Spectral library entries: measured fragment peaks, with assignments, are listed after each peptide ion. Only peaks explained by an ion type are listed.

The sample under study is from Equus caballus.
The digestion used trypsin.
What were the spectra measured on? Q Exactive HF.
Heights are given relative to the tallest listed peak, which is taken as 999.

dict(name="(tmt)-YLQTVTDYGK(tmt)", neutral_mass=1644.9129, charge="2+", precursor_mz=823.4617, Mz=np.array([136.08, 230.17, 365.24, 376.28, 393.23, 433.30, 478.32, 506.32, 596.36, 606.38, 634.38, 711.39, 735.42, 812.43, 834.49, 911.50, 935.54, 1012.55, 1050.57, 1123.58, 1140.62, 1253.69]), int=np.array([59, 999, 198, 268, 354, 182, 60, 200, 326, 56, 179, 76, 142, 127, 71, 74, 29, 118, 153, 36, 46, 78]), assignment=["imm(Y)", "intact tag", "a1", "y1", "b1", "y2", "a2", "b2", "y3", "a3", "b3", "y4", "b4", "y5", "b5", "y6", "b6", "y7", "b7", "y8-NH3", "y8", "y9"])
Est. probability: 99%